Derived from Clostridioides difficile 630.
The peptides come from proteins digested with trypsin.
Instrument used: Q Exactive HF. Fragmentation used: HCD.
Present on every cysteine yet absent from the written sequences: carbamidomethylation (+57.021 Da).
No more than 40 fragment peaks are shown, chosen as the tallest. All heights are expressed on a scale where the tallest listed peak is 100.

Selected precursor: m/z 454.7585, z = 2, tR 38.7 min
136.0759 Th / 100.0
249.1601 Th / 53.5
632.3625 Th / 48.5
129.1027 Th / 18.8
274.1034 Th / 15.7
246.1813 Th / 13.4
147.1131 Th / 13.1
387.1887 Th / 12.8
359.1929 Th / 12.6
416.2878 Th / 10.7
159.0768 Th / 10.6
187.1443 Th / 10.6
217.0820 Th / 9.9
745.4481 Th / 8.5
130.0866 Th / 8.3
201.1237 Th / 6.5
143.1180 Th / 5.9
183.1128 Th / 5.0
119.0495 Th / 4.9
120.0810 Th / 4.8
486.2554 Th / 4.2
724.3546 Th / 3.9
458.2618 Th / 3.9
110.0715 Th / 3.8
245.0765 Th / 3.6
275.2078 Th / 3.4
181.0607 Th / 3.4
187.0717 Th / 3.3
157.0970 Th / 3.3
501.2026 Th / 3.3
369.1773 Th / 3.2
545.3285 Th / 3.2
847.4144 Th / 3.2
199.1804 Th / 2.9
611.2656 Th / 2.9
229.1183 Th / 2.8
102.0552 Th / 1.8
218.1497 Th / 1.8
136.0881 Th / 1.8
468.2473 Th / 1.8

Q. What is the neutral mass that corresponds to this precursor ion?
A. Evaluating 2 × (m/z − 1.00728) gives 907.502 Da.

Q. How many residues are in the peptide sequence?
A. Peptide length = 8 residues.

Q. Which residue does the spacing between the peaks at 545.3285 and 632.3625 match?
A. It works out to 87.0340, which fits serine (S) (residue mass 87.0320).

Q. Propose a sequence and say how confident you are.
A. YISEGLVK
Assignment confidence: confident, 99%
Runners-up: -

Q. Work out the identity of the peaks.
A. immonium E 102.0552, y(1)-H2O 129.1027, y(1)-NH3 130.0866, immonium Y 136.0759, y(1) 147.1131, EG-CO internal 159.0768, IS-H2O internal 183.1128, EG internal 187.0717, IS internal 201.1237, SE internal 217.0820, y(2) 246.1813, a(2) 249.1601, SEG internal 274.1034, ISEG internal 387.1887, y(4) 416.2878, y(5) 545.3285, y(6) 632.3625, y(7) 745.4481

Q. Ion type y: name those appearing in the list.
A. y1, y2, y4, y5, y6 and y7.

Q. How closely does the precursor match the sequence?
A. Calculated m/z 454.7580 implies an error of +1.1 ppm.